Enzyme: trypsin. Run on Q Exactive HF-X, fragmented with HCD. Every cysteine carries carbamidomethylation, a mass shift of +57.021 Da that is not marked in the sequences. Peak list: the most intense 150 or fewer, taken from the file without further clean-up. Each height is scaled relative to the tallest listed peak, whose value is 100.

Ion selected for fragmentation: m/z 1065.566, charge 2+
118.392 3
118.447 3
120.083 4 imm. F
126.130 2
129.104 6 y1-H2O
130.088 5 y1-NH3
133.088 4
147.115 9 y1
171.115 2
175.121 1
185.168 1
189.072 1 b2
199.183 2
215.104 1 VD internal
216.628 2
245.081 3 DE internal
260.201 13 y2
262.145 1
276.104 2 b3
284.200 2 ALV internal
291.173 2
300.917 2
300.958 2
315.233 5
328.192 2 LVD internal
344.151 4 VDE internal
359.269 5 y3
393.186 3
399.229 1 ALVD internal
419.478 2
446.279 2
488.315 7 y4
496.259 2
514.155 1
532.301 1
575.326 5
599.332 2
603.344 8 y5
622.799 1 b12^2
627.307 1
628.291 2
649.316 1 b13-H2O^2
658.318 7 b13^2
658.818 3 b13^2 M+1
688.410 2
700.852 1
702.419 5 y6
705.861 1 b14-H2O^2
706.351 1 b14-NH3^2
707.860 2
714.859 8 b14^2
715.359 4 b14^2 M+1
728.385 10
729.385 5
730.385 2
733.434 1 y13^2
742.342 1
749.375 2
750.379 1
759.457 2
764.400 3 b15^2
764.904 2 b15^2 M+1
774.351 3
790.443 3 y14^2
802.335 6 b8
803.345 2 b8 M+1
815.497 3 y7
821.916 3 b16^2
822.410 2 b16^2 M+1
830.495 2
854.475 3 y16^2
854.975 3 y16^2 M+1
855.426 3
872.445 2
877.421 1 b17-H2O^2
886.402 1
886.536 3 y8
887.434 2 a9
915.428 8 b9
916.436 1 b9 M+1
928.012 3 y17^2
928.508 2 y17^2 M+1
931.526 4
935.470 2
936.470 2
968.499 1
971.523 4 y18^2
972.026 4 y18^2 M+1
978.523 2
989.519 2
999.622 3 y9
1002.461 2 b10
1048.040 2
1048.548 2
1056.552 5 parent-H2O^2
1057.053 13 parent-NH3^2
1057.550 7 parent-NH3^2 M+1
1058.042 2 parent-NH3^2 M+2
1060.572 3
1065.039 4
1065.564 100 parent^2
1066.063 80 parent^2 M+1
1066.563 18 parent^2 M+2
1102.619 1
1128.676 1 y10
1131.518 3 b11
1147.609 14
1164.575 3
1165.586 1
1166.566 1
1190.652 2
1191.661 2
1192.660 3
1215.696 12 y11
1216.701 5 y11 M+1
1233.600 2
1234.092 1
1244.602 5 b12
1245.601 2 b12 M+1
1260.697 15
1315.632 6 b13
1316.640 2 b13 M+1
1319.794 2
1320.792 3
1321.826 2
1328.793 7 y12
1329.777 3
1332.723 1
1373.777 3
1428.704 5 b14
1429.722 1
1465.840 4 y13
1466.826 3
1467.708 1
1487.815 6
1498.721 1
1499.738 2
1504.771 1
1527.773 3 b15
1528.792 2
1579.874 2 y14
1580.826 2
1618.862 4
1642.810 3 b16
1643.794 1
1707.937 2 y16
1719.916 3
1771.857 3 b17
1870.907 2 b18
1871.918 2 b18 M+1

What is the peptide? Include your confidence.
GMSFGANHLSELALVDEVIK
Estimated probability: 99%

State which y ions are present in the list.
y1, y2, y3, y4, y5, y6, y7, y8, y9, y10, y11, y12, y13, y14, y16, y17 and y18.

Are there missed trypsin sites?
There are none.

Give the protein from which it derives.
Glutamate-1-semialdehyde 2,1-aminomutase (hemL, A0A1D2KDS5, Brochothrix thermosphacta), residues 87 to 106.